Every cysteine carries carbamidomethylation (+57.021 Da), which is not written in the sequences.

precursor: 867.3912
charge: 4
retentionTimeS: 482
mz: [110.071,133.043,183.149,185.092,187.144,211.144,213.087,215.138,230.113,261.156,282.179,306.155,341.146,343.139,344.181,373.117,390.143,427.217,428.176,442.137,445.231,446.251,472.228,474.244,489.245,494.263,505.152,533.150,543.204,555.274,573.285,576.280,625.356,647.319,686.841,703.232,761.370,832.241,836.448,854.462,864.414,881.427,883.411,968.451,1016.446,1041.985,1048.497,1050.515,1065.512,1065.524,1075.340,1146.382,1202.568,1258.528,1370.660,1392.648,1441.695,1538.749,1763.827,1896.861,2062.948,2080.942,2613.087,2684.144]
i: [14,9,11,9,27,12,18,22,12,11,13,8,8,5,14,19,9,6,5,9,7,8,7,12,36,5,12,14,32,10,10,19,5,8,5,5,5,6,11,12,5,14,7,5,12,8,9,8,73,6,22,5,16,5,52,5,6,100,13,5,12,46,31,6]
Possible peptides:
#1 TLETQPLAPDCCPSDQDPAPAHPSPHASPMNK	0.99
Modified residues: only the fixed ones | Molecular formula: C145H224N42O51S3 | Matched intensity: 86% | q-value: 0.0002 | Stretches of unproven order: T1-L2, P6-L7, D10-C12, P13-S14, D15-D17, P20-A21, P25-H26, P29-M30, N31-K32
Peak identities:
  110.071 Imm-H
  133.043 Imm-C(cam)
  183.149 int(PL-28)
  185.092 int(PS)
  187.144 a2
  211.144 int(PL)
  213.087 int(PD)
  215.138 b2
  230.113 int(TQ)
  261.156 y2
  282.179 int(PLA)
  306.155 int(PAH)
  341.146 int(QDP)
  344.181 b3
  373.117 int(PDC)
  427.217 b4-18
  428.176 int(PSDQ)
  445.231 b4
  474.244 int(PAPAH)
  489.245 y4
  494.263 int(PLAPD)
  505.152 int(CCPS)
  533.150 int(PDCC)
  543.204 int(PSDQD)
  555.274 b5-18
  573.285 b5
  576.280 y5
  647.319 y6
  761.370 y15-17^2
  836.448 b8-18
  854.462 b8
  881.427 y8
  968.451 y9
  1048.497 y10-17
  1065.512 y10
  1202.568 y11
  1258.528 y23^2
  1370.660 y13
  1441.695 y14
  1538.749 y15
  1763.827 y17-18
  1896.861 y18
  2062.948 y20-18
  2080.942 y20
  2613.087 y24
  2684.144 y25

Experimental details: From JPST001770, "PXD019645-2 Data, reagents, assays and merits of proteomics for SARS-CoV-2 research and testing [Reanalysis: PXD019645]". enzyme=trypsin. Note that the instrument was Orbitrap Fusion Lumos.